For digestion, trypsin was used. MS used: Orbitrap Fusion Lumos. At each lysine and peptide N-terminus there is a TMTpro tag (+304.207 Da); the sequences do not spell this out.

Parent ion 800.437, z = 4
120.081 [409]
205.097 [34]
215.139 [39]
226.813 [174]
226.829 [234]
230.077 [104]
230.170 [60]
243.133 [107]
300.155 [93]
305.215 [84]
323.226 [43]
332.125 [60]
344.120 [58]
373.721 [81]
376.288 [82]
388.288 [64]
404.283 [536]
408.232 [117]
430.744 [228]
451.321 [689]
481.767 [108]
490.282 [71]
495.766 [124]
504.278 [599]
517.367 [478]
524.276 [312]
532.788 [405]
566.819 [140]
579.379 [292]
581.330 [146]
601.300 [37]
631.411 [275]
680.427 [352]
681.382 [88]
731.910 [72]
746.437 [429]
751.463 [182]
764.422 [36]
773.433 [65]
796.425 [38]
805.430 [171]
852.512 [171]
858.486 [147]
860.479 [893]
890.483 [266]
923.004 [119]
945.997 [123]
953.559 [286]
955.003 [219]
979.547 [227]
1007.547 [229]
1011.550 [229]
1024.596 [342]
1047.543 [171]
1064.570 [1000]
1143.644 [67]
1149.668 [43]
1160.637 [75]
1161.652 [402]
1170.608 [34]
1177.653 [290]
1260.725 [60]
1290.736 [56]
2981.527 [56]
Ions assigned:
1064.570 b7
860.479 b5
451.321 y1
404.283 b1
517.367 b2
746.437 b4
120.081 F immonium
1161.652 y8
680.427 y3
1024.596 y7
579.379 y2
1177.653 b8
953.559 y6
631.411 b3
890.483 y14++
1007.547 b6
1011.550 y16++
979.547 a6
955.003 y15++
751.463 y4
1047.543 b7-NH3
852.512 y5
805.430 y12++
858.486 y14-CH4SO++
581.330 y8++
945.997 y15-H2O++
923.004 y15-CH4SO++
243.133 IE internal
230.077 ND internal
300.155 IEG internal
681.382 y10++
305.215 intact tag
376.288 a1
1160.637 b8-NH3
731.910 y11++
1143.644 y8-H2O
773.433 y12-CH4SO++
1260.725 y9
344.120 NDN internal
1290.736 b9
215.139 IE-CO internal
796.425 y12-H2O++
205.097 FG internal
Match: VINDNFGIIEGLM[Oxidation]TTVHATTATQK
ID confidence: 99%
Molecular formula: C128[13C]14H234N32[15N]4O44S
Calculated monoisotopic mass: 3197.7251 Da
Matched intensity: 77%
Bonds covered: 22 of 23
Measured neutral mass: 3197.719 Da